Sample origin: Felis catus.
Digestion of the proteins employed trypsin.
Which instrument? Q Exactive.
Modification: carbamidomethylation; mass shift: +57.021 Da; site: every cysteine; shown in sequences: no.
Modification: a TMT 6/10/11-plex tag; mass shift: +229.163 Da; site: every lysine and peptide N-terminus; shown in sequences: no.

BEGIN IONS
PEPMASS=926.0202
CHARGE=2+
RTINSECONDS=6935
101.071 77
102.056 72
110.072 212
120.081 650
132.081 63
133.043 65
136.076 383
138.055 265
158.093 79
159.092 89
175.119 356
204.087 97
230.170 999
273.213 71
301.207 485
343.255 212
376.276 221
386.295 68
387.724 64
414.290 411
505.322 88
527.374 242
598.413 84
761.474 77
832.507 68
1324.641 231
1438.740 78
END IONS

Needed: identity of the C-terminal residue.
The residue is arginine (R).

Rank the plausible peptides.
ALLAYAFALVGNQDR - firm

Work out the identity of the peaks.
  101.07 imm(Q)
  120.08 imm(F)
  136.08 imm(Y)
  158.09 y1-17
  175.12 y1
  230.17 intact tag
  273.21 a1
  301.21 b1
  386.30 a2
  414.29 b2
  527.37 b3
  598.41 b4
  761.47 b5
  832.51 b6